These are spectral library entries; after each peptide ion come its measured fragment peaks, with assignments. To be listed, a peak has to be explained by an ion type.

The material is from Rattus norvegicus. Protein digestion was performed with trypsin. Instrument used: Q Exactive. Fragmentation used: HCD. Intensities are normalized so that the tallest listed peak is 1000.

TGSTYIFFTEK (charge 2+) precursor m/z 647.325
(147.113 408) [y1]
(159.076 820) [b2]
(218.113 89) [a3]
(228.098 320) [b3-H2O]
(237.123 214) [int. TY-CO]
(246.108 268) [b3]
(249.123 88) [int. FT]
(249.160 118) [int. YI-CO]
(258.144 119) [y2-H2O]
(265.118 210) [int. TY]
(276.154 93) [y2]
(277.154 102) [int. YI]
(329.145 294) [b4-H2O]
(377.205 429) [y3]
(506.256 83) [y4-H2O]
(524.274 648) [y4]
(638.313 283) [precursor-H2O 2+]
(671.339 1000) [y5]
(784.425 949) [y6]
(947.491 636) [y7]
(1030.539 95) [y8-H2O]
(1048.537 182) [y8]
(1135.560 206) [y9]
(1192.581 98) [y10]
Confidence: 99%